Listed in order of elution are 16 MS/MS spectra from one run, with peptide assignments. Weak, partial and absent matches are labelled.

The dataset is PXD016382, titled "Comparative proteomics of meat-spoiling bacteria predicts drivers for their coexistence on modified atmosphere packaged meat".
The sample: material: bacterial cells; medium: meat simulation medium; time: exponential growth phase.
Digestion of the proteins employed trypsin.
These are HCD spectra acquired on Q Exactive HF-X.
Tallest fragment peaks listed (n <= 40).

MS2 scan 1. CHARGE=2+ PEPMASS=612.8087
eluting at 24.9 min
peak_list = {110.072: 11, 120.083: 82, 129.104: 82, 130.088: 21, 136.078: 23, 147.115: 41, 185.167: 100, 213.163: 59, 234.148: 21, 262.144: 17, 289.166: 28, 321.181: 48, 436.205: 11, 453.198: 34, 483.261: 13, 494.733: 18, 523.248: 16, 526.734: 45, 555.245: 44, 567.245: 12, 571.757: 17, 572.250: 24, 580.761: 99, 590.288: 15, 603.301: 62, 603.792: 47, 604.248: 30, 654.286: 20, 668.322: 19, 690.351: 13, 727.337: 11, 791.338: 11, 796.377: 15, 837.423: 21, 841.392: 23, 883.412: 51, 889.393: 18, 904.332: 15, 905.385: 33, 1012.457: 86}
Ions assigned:
  289.17 y3 +GGR
  668.32 y7
  796.38 y8 +Q
  883.41 y9 +S
  1012.46 y10 +E
  213.16 b2 +VI
  185.17 a2
Ranking:
1. VIESQN[Ammonia-loss]GPQGGR (unlikely)
2. VIESQNGPQ[Ammonia-loss]GGR (unlikely)
The fragments leave the site open.

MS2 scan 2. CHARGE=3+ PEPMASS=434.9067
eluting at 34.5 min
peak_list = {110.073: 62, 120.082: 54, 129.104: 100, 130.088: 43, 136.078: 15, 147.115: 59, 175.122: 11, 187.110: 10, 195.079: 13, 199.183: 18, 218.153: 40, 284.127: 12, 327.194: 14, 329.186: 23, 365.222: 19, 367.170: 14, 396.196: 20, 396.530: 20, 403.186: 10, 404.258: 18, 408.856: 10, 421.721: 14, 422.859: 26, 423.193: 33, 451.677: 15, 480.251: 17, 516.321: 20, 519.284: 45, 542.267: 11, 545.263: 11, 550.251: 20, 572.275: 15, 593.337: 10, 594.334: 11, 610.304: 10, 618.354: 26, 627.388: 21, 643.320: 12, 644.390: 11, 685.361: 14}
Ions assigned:
  147.12 y1 +K
  218.15 y2 +A
  404.26 y4 +SV
  519.28 y5 +D
  618.35 y6 +V
  572.28 b5
  685.36 b6 +L
  129.10 y1-H2O
  130.09 y1-NH3
Ranking:
1. AN[Deamidated]KQELVDSVAK (probable)
2. ANKQ[Deamidated]ELVDSVAK (unlikely)
The fragments leave the site open.

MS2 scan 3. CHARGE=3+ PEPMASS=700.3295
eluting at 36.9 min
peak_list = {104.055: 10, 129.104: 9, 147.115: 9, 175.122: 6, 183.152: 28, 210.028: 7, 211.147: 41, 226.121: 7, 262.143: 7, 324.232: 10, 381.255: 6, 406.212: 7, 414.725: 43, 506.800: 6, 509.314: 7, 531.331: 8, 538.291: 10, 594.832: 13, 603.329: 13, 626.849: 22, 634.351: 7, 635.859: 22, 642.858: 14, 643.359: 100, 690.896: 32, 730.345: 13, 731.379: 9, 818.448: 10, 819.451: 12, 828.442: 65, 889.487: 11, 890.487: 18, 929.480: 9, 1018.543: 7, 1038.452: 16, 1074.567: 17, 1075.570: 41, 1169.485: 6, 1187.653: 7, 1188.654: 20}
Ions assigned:
  175.12 y1 +R
  603.33 y5
  731.38 y6 +Q
  828.44 y7 +P
  414.73 y7++
  929.48 y8 +T
  1038.45 b9
  1169.49 b10 +M
  406.21 y7-NH3++
  226.12 b2-NH3
  104.06 M immonium
Ranking:
1. KNSETTFDDMTPQNSQVR as its M+1 isotope (probable)

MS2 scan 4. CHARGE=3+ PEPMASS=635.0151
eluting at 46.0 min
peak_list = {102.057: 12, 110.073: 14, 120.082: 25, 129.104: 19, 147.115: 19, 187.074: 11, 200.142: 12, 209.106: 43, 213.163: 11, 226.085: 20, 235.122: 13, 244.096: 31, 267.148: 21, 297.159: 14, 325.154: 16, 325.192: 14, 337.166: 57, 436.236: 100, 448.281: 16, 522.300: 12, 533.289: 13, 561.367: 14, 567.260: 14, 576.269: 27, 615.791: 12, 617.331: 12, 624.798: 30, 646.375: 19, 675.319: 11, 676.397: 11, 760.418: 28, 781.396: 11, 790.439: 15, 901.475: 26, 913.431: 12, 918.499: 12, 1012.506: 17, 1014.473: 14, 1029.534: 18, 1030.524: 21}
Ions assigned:
  147.12 y1 +K
  448.28 y4 +STL
  561.37 y5 +L
  676.40 y6 +D
  790.44 y7 +N
  901.48 y8 +Q[Ammonia-loss]
  1030.52 y9 +E
  209.11 b2 +AH
  337.17 b3 +Q
  436.24 b4 +V
  533.29 b5 +P
  267.15 b5++
  646.38 b6 +L
  760.42 b7 +N
  129.10 y1-H2O
  1012.51 y9-H2O
  226.09 int(Q[Ammonia-loss]N)
  325.19 int(QVP)
  102.06 E immonium
  110.07 H immonium
Ranking:
1. AHQVPLNLEQ[Ammonia-loss]NDLSTLK (unlikely)

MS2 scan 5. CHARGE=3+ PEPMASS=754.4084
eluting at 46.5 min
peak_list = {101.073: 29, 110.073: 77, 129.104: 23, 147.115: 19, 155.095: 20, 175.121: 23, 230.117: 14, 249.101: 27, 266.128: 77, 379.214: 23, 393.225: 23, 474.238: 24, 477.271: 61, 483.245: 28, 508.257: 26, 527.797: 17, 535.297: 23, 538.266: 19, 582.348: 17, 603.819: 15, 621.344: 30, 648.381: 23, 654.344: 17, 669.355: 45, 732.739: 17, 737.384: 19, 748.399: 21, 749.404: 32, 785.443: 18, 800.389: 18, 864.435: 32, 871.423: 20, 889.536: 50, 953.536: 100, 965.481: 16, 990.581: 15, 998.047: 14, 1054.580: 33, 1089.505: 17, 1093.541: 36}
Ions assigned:
  147.12 y1 +K
  535.30 y5
  648.38 y6 +L
  785.44 y7 +H
  393.23 y7++
  953.54 y9 +PA
  477.27 y9++
  1054.58 y10 +T
  527.80 y10++
  998.05 y18++
  266.13 b2 +HQ
  379.21 b3 +I
  508.26 b4 +E
  621.34 b5 +L
  749.40 b6 +Q
  864.44 b7 +D
  965.48 b8 +T
  483.25 b8++
  1093.54 b9 +Q
  603.82 b10++ +L
  654.34 b11++ +T
  129.10 y1-H2O
  889.54 y9-CH4SO
  990.58 y10-CH4SO
  249.10 b2-NH3
  474.24 b8-H2O++
  538.27 b9-H2O++
  732.74 prec-CH4SO+++
  748.40 prec-NH3+++
  230.12 int(TQ)
  101.07 Q immonium
  110.07 H immonium
Ranking:
1. HQIELQDTQLTPAHLAGM[Oxidation]IK as its M+1 isotope (confident)

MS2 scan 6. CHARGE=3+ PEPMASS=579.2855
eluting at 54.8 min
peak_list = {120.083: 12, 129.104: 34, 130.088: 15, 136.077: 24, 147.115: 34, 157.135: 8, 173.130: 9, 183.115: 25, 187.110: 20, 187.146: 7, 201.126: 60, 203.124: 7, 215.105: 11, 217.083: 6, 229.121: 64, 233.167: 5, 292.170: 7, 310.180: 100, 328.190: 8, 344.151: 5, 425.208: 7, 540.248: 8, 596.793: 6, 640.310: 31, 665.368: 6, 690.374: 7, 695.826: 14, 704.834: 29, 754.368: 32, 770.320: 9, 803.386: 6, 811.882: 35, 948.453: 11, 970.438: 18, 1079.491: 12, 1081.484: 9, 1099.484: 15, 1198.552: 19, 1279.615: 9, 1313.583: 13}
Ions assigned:
  147.12 y1 +K
  310.18 y2 +Y
  425.21 y3 +D
  948.45 y7
  1079.49 y8 +M
  540.25 y8++
  596.79 y9++ +L
  1279.62 y10 +S
  640.31 y10++
  704.83 y11++ +E
  754.37 y12++ +V
  811.88 y13++ +D
  229.12 b2 +LD
  328.19 b3 +V
  1198.55 b10
  129.10 y1-H2O
  130.09 y1-NH3
  292.17 y2-H2O
  695.83 y11-H2O++
  201.13 a2
  187.11 int(DV-CO)
  215.11 int(DV)
  217.08 int(ES)
  344.15 int(DVE)
  136.08 Y immonium
Ranking:
1. LDVESLMSH[Carbamidomethyl]ELDYK (likely)
2. LDVESLMSHE[Carbamidomethyl]LDYK (unlikely)
The fragments leave the site open.

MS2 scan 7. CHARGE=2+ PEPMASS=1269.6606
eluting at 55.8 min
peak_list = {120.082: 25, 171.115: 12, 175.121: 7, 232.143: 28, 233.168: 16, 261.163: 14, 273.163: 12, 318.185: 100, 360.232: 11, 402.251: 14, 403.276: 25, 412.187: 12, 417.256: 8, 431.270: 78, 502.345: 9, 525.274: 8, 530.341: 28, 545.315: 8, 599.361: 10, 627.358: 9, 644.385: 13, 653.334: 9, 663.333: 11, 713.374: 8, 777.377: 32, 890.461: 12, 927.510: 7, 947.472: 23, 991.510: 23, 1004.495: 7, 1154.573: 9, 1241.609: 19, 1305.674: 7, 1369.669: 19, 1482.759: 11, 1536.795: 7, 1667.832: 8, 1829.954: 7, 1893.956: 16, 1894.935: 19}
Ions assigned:
  175.12 y1 +R
  232.14 y2 +G
  402.25 y4 +GI
  663.33 y6 +NM[Oxidation]
  777.38 y7 +N
  890.46 y8 +I
  991.51 y9 +T
  1154.57 y10 +Y
  1241.61 y11 +S
  1369.67 y12 +Q
  1482.76 y13 +I
  1667.83 y15 +GQ
  947.47 y17++ +PE
  1004.50 y18++ +N
  171.12 b2 +AV
  318.19 b3 +F
  431.27 b4 +I
  530.34 b5 +V
  644.39 b6 +N
  927.51 b9 +PEG
  713.37 y7-CH4SO
  1305.67 y12-CH4SO
  627.36 b6-NH3
  403.28 a4
  502.35 a5
  233.17 int(FI-CO)
  261.16 int(FI)
  360.23 int(VFI)
  412.19 int(PEGQ)
  525.27 int(PEGQI)
  653.33 int(PEGQIQ)
  120.08 F immonium
Ranking:
1. AVFIVNPEGQIQSYTINNM[Oxidation]GIGR as its M+1 isotope (confident)

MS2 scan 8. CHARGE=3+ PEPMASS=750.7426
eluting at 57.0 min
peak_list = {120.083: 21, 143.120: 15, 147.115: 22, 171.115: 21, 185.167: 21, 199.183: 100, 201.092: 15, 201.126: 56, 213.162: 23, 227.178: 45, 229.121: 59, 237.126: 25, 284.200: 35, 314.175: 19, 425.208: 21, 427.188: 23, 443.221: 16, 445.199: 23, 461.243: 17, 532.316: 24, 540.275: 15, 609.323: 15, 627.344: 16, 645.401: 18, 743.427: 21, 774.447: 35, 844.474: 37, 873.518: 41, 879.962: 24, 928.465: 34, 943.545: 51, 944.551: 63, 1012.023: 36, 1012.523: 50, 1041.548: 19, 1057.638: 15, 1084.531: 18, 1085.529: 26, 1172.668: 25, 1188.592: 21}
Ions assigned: -
Ranking: not identified

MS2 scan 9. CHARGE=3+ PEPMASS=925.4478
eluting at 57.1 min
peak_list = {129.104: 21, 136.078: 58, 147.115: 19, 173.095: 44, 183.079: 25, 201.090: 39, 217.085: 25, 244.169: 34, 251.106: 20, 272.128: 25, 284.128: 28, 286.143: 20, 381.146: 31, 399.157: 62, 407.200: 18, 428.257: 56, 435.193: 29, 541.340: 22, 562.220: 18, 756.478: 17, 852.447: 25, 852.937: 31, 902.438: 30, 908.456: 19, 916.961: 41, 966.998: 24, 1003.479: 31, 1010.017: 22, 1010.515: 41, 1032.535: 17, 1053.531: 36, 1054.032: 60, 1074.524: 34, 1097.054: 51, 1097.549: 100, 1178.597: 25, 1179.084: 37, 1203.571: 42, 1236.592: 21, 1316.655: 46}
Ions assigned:
  147.12 y1 +K
  244.17 y2 +P
  428.26 y4 +PS
  541.34 y5 +L
  756.48 y7 +SK
  852.45 y16++
  916.96 y17++ +E
  1010.02 y19++ +SV
  1053.53 y20++ +S
  1097.05 y21++ +S
  201.09 b2 +EA
  129.10 y1-H2O
  908.46 y17-NH3++
  183.08 b2-H2O
  284.13 b3-H2O
  399.16 b4-H2O
  562.22 b5-H2O
  173.10 a2
  217.09 int(TD)
  251.11 int(YS)
  136.08 Y immonium
  1010.52 y19++ iso1
  1054.03 y20++ iso1
  1097.55 y21++ iso1
Ranking:
1. EATDYSSSVESASDIDDMLSKLPSPK as its M+2 isotope (probable)

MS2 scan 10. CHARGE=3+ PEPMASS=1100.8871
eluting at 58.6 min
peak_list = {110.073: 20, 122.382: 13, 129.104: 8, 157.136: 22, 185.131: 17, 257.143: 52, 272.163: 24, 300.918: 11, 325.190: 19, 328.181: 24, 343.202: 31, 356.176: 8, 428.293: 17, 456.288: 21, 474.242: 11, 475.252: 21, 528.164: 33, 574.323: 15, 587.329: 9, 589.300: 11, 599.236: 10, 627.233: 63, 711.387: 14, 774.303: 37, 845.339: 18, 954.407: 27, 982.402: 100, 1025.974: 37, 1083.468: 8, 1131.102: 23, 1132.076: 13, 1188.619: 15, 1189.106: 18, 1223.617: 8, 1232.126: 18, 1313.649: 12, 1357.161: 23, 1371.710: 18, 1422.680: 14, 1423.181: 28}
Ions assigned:
  574.32 y5
  711.39 y6 +H
  1371.71 y12
  1131.10 y20++
  1188.62 y21++ +N[Deamidated]
  1232.13 y22++ +S
  1313.65 y23++ +Y
  1357.16 y24++ +S
  1422.68 y25++ +M
  185.13 b2 +AI
  343.20 b4 +TG
  456.29 b5 +L
  587.33 b6 +M
  129.10 y1-H2O
  1223.62 y22-NH3++
  325.19 b4-H2O
  157.14 a2
  428.29 a5
  272.16 int(ITG)
  110.07 H immonium
  1423.18 y25++ iso1
Ranking:
1. AITGLMSYSN[Deamidated]GTILFDDKPITFSDHQALDK as its M+1 isotope (probable)

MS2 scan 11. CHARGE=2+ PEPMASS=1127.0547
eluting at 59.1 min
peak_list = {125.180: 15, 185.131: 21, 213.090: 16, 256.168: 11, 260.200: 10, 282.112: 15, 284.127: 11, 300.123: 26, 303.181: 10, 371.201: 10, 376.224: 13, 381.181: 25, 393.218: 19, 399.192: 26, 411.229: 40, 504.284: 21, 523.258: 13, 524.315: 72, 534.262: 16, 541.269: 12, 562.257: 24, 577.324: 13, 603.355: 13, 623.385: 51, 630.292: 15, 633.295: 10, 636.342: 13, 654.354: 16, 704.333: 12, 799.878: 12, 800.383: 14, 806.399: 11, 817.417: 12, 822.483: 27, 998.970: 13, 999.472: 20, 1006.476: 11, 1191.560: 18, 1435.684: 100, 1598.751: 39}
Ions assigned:
  260.20 y2 +IK
  577.32 y4 +WM
  806.40 y6 +ND
  1006.48 y8 +AE
  1191.56 y10 +GQ
  1435.68 y12 +PF
  1598.75 y13 +Y
  799.88 y13++
  998.97 y17++
  185.13 b2 +IA
  256.17 b3 +A
  654.35 b7
  817.42 b8 +Y
  636.34 b7-H2O
  282.11 int(PDS-H2O)
  284.13 int(APD)
  300.12 int(PDS)
  399.19 int(PDSV)
  562.26 int(PDSVY)
  630.29 int(PFGQAE)
  800.38 y13++ iso1
  999.47 y17++ iso1
Ranking:
1. IAAPDSVYPFGQAENDWMIK as its M+1 isotope (probable)

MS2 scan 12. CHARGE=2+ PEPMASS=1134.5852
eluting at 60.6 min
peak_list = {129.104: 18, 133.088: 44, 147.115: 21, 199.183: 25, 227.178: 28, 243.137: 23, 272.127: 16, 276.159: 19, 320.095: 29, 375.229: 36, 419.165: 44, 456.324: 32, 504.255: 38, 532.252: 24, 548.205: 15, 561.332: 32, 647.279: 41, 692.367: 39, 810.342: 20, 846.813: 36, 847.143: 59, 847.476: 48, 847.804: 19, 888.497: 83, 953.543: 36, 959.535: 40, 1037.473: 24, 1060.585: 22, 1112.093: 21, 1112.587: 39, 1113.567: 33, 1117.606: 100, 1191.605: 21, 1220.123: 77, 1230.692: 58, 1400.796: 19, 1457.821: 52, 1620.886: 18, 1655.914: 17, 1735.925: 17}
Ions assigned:
  147.12 y1 +K
  276.16 y2 +E
  375.23 y3 +V
  561.33 y5 +SV
  692.37 y6 +M
  888.50 y8 +PV
  959.54 y9 +A
  1060.59 y10 +T
  1117.61 y11 +G
  1230.69 y12 +L
  1400.80 y14 +GL
  1457.82 y15 +G
  1620.89 y16 +Y
  1735.93 y17 +D
  272.13 b3 +VGD
  419.17 b4 +M[Oxidation]
  532.25 b5 +I
  647.28 b6 +D
  810.34 b7 +Y
  1037.47 b10 +GGL
  129.10 a2
  504.26 a5
  199.18 int(LL-CO)
  227.18 int(LL)
  320.10 int(GDM[Oxidation])
Ranking:
1. VGDM[Oxidation]IDYGGLLGTAPVMSVVEK as its M+1 isotope (confident)

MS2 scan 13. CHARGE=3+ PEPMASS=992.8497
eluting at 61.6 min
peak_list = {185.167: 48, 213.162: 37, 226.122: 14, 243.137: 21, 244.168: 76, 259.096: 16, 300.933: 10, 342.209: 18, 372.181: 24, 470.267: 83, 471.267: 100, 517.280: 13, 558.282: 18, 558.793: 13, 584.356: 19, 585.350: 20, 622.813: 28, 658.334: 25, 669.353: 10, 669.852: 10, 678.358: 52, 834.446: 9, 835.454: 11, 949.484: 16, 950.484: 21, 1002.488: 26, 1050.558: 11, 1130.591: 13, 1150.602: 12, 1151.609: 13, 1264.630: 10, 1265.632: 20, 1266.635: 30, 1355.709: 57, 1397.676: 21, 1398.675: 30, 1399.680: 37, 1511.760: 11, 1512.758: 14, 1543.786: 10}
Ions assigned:
  517.28 y5
  1130.59 y11
  1355.71 y13 +PQ
  678.36 y13++
  1002.49 b9
  669.35 y13-H2O++
  669.85 y13-NH3++
Ranking:
1. IPDAEYDVVIEAVGM[Oxidation]PQTQEAAIEAAAR as its M+3 isotope (possible)

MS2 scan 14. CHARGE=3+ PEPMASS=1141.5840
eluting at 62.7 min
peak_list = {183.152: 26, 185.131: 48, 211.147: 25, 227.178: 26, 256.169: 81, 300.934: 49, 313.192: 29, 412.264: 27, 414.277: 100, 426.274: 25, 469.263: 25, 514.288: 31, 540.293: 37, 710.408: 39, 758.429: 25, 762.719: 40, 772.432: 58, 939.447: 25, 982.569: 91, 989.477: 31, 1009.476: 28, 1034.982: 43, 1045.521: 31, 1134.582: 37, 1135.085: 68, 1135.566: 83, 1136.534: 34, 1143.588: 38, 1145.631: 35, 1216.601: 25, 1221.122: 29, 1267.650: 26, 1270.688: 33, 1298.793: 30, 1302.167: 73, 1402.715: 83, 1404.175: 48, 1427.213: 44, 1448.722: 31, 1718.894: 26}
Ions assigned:
  469.26 y5
  540.29 y6 +A
  710.41 y8 +AV
  1135.09 y22++
  1216.60 y23++ +Y
  185.13 b2 +AL
  256.17 b3 +A
  426.27 b5 +LG
  1134.58 b11-H2O
Ranking:
1. ALALGVTMMTYPDAVQEQIM[Oxidation]Q[Deamidated]TTSIAVAGAHGK as its M+2 isotope (unlikely)
2. ALALGVTMMTYPDAVQ[Deamidated]EQIM[Oxidation]QTTSIAVAGAHGK as its M+2 isotope (unlikely)
3. ALALGVTMMTYPDAVQEQ[Deamidated]IM[Oxidation]QTTSIAVAGAHGK as its M+2 isotope (unlikely)

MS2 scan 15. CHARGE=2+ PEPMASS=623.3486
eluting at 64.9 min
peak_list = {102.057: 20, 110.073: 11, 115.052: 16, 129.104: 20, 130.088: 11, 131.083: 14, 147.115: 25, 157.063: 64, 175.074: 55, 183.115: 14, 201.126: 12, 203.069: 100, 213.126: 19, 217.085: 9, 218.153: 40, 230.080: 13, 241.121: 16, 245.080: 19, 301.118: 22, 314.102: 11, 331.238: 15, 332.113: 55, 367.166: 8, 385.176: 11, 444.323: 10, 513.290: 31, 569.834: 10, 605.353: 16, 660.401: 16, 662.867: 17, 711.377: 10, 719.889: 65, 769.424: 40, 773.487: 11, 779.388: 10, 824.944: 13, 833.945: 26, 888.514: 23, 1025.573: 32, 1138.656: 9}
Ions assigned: -
Ranking: unidentified

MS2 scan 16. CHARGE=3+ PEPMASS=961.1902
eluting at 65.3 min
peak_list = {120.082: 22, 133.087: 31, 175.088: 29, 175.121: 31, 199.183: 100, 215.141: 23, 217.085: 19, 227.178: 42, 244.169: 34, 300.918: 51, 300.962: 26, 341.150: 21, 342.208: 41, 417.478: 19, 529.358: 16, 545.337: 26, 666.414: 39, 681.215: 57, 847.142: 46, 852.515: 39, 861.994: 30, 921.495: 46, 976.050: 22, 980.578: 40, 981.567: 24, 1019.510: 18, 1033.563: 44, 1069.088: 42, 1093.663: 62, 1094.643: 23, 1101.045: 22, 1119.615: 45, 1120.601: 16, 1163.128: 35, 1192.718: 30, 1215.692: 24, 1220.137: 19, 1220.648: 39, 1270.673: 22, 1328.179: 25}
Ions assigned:
  175.12 y1 +R
  529.36 y4 +QLI
  666.41 y5 +H
  852.52 y7 +SV
  980.58 y8 +Q
  1093.66 y9 +I
  1192.72 y10 +V
  861.99 y14++
  976.05 y16++ +DI
  1033.56 y17++ +D
  1069.09 y18++ +A
  1119.62 y19++ +T
  1163.13 y20++ +S
  1220.14 y21++ +N
  1270.67 y22++ +T
  1328.18 y23++ +D
  227.18 b2 +LL
  342.21 b3 +D
  199.18 a2
  217.09 int(DT)
  1220.65 y21++ iso1
Ranking:
1. LLDTNSTADDISQW[Oxidation]LVIQSVHQLIR (likely)